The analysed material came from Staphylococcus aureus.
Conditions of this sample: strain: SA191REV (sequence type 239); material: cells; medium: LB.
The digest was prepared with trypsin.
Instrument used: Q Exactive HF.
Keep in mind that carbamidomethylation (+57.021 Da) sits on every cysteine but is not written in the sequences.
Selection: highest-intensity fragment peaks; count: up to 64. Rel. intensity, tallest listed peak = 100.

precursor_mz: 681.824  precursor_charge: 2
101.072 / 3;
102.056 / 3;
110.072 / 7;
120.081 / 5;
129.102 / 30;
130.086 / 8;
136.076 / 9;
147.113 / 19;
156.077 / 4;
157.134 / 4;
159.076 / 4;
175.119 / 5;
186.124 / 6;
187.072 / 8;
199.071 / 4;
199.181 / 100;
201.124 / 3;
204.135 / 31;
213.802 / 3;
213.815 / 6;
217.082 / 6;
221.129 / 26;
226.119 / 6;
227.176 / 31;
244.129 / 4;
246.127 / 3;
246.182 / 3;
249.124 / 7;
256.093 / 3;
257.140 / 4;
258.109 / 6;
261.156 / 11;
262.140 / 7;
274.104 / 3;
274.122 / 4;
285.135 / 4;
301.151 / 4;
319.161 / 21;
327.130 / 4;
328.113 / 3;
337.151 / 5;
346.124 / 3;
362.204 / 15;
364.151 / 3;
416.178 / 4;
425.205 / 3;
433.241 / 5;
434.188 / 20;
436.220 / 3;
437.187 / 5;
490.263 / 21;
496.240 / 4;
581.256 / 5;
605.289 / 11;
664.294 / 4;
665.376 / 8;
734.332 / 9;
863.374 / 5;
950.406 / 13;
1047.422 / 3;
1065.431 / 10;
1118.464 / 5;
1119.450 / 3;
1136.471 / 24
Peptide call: LIADSEEDGATNK
Confidence: high
Could also be: none in contention
Mods: none
Share of listed intensity explained: 60%
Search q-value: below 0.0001
Observed mass: 1361.633 Da
Fragment assignments:
101.072 / 3 [?];
102.056 / 3 [Imm-E];
110.072 / 7 [?];
120.081 / 5 [?];
129.102 / 30 [y1-H2O];
130.086 / 8 [y1-NH3];
136.076 / 9 [?];
147.113 / 19 [y1];
156.077 / 4 [?];
157.134 / 4 [?];
159.076 / 4 [internal AD-CO];
175.119 / 5 [?];
186.124 / 6 [?];
187.072 / 8 [internal AD];
199.071 / 4 [internal SE-H2O];
199.181 / 100 [a2];
201.124 / 3 [?];
204.135 / 31 [?];
213.802 / 3 [?];
213.815 / 6 [?];
217.082 / 6 [internal SE];
221.129 / 26 [?];
226.119 / 6 [?];
227.176 / 31 [b2];
244.129 / 4 [y2-NH3];
246.127 / 3 [?];
246.182 / 3 [?];
249.124 / 7 [?];
256.093 / 3 [internal ADS-H2O];
257.140 / 4 [?];
258.109 / 6 [?];
261.156 / 11 [y2];
262.140 / 7 [?];
274.104 / 3 [internal ADS];
274.122 / 4 [?];
285.135 / 4 [?];
301.151 / 4 [?];
319.161 / 21 [?];
327.130 / 4 [?];
328.113 / 3 [internal SEE-H2O];
337.151 / 5 [?];
346.124 / 3 [internal SEE];
362.204 / 15 [y3];
364.151 / 3 [?];
416.178 / 4 [?];
425.205 / 3 [?];
433.241 / 5 [y4];
434.188 / 20 [?];
436.220 / 3 [?];
437.187 / 5 [?];
490.263 / 21 [y5];
496.240 / 4 [?];
581.256 / 5 [?];
605.289 / 11 [y6];
664.294 / 4 [?];
665.376 / 8 [?];
734.332 / 9 [y7];
863.374 / 5 [y8];
950.406 / 13 [y9];
1047.422 / 3 [y10-H2O];
1065.431 / 10 [y10];
1118.464 / 5 [y11-H2O];
1119.450 / 3 [y11-NH3];
1136.471 / 24 [y11]